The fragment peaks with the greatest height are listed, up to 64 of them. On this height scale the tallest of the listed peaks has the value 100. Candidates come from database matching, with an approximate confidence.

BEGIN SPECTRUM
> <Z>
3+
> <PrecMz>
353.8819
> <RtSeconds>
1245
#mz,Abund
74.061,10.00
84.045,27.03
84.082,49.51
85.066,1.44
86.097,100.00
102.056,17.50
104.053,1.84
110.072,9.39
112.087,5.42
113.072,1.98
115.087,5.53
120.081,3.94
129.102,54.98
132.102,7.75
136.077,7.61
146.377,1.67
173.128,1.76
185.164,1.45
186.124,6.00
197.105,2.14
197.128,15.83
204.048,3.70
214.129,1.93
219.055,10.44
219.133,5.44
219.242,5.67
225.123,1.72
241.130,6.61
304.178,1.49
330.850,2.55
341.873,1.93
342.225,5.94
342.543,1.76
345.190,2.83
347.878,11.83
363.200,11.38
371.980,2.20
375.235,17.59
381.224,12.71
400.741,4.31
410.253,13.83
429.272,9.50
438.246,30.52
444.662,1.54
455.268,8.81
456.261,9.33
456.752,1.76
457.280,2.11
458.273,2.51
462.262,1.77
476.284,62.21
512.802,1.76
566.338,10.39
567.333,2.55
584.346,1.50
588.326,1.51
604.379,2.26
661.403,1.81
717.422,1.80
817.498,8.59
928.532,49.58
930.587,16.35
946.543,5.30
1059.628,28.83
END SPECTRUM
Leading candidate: ELRGKTRSL, near certain, 99%
PTMs: none
Formula: C44H82N16O14
Theoretical neutral mass: 1058.6196 Da
Precursor mass error: +4.0 ppm
Intensity explained: 72%
Bond coverage: 8 of 8
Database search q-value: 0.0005
Measured neutral mass: 1058.624 Da
Residues whose order the peaks leave open: none
Identified fragments: imm(T) = 74.061, imm(E-H2O) = 84.045, imm(K-NH3) = 84.082, imm(L/I) = 86.097, a1 = 102.056, imm(R-NH3) = 112.087, y1 = 132.102, internal GK = 186.124, internal RG = 214.129, y2 = 219.133, b2-H2O = 225.123, internal RGK = 342.225, internal TRS = 345.190, precursor-H2O(3+) = 347.878, y3 = 375.235, b3-H2O = 381.224, y7-NH3(2+) = 400.741, b4-H2O = 438.246, b4 = 456.261, y8-NH3(2+) = 457.280, y4-H2O = 458.273, y4 = 476.284, b5-H2O = 566.338, b5-NH3 = 567.333, b5 = 584.346, y5 = 604.379, y6 = 661.403, y7 = 817.498, b8 = 928.532, y8 = 930.587, precursor = 1059.628

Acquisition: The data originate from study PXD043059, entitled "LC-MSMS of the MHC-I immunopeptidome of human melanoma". Sample species: Homo sapiens. Sample conditions: extract: MHC class I immunoprecipitated peptides. Digestion: none; peptides measured without protease treatment. The experiment used orbitrap as its mass spectrometer.